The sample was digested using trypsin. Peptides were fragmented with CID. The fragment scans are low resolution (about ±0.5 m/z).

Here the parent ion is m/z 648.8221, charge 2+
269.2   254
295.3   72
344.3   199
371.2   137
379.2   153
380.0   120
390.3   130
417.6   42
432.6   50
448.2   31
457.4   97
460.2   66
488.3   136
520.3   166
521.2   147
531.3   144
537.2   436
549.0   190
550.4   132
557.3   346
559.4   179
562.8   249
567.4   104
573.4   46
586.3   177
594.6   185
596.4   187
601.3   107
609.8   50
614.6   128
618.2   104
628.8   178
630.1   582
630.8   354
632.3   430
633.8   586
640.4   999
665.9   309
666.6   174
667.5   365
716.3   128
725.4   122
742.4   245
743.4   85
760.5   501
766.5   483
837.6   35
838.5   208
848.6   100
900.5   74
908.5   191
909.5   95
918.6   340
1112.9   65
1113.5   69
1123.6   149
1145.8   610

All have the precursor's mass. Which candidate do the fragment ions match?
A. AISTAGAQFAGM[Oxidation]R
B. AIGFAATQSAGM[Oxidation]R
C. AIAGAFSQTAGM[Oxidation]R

AIGFAATQSAGM[Oxidation]R, candidate B.

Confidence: near certain
Fragment ions:
ion	m/z
b4-H2O	371.2
y3	379.2
b5	460.2
y5-NH3	520.3
b6	531.3
y5	537.2
b7	632.3
b8-H2O	742.4
b8	760.5
y7	766.5
y8	837.6
b10-H2O	900.5
y9	908.5
y9 M+1	909.5
b10	918.6